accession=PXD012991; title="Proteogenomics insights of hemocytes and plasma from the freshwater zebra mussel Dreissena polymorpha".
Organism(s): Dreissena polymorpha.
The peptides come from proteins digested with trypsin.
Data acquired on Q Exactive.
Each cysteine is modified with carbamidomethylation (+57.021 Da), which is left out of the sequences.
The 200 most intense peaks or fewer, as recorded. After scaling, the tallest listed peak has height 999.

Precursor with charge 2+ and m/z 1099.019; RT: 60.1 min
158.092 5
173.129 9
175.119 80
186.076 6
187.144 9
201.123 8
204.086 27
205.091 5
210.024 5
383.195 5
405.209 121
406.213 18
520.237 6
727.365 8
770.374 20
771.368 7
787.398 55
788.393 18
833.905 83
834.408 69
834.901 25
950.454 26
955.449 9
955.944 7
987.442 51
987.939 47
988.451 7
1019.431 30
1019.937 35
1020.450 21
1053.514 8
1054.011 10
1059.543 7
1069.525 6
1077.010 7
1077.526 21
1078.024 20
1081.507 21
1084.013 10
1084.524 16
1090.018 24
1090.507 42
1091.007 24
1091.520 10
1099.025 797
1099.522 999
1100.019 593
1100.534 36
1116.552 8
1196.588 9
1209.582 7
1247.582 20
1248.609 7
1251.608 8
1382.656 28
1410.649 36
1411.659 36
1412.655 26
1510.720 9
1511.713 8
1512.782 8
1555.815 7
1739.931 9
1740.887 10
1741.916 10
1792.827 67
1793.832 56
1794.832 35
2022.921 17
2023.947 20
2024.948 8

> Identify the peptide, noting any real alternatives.
SIQSDRVCGLMYPGLDTER
Confidence in the match: near certain
Alternative assignments: none close

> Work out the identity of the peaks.
| m/z | ion |
|---|---|
| 175.119 | y1 +R |
| 405.209 | y3 +TE |
| 520.237 | y4 +D |
| 787.398 | y7 +PGL |
| 950.454 | y8 +Y |
| 1081.507 | y9 +M |
| 1251.608 | y11 +GL |
| 1411.659 | y12 +C |
| 1510.720 | y13 +V |
| 833.905 | y14²⁺ +R |
| 201.123 | b2 +SI |
| 1116.552 | b10 |
| 1247.582 | b11 +M |
| 1410.649 | b12 +Y |
| 1792.827 | b16 |
| 2022.921 | b18 +TE |
| 158.092 | y1-NH3 |
| 770.374 | y7-NH3 |
| 173.129 | a2 |
| 1382.656 | a12 |
| 1090.018 | prec-H2O²⁺ |
| 1090.507 | prec-NH3²⁺ |
| 1099.025 | prec²⁺ |
| 383.195 | int. PGLD |
| 406.213 | y3 isotope |
| 834.408 | y14²⁺ isotope |
| 1091.007 | prec-NH3²⁺ isotope |
| 1099.522 | prec²⁺ isotope |
| 1100.019 | prec²⁺ 2nd isotope |
| 1412.655 | y12 isotope |
| 1511.713 | y13 isotope |
| 1793.832 | b16 isotope |
| 1794.832 | b16 2nd isotope |

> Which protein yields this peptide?
C3/C5 convertase (DPMN_149684, A0A9D4J5J2), residues 577 to 595.

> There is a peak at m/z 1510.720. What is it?
Peak m/z 1510.720 -> y13: the last 13 residues (VCGLMYPGLDTER), charge 1+.